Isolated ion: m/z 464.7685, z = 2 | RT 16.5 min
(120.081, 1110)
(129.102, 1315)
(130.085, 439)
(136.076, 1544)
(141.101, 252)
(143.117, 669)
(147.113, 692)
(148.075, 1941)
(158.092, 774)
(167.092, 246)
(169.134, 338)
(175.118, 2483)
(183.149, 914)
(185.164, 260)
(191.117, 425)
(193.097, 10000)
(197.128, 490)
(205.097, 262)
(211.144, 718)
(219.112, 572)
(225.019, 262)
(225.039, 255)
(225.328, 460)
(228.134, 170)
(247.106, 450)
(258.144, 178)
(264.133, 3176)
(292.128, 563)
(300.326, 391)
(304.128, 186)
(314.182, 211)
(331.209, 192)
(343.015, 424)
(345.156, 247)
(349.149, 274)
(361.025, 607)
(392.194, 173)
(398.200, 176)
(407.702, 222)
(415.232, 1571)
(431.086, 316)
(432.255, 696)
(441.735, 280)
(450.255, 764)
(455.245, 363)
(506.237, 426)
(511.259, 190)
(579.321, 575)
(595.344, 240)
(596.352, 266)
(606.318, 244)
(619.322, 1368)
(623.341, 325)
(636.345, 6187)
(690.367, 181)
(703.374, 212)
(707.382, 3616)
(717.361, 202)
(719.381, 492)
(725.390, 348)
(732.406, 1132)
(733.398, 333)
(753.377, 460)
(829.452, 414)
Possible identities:
1) VPLINC(pam)AK: uncertain
Interpreted peaks:
mz,ion
129.102,y1-H2O
130.085,y1-NH3
147.113,y1
169.134,a2
197.128,b2
392.194,y3
415.232,y7++
506.237,y4
619.322,y5
732.406,y6
829.452,y7

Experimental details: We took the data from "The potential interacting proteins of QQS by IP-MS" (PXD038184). The biological source of the sample is Arabidopsis thaliana. The study looks for proteins that interact with QQS during Arabidopsis pollen development. Anther proteins from wild type and from plants overexpressing tagged QQS (35S:QQS-Flag or 35S:QQS-GFP) at flower stages 12-15 were immunoprecipitated with anti-Flag or GFP-Trap beads and analysed by mass spectrometry. Sample details: material: anthers; time: flower stage 12-15; extract: immunoprecipitate. Peptides were generated by digestion with trypsin. Instrument: LTQ (fragmentation by HCD).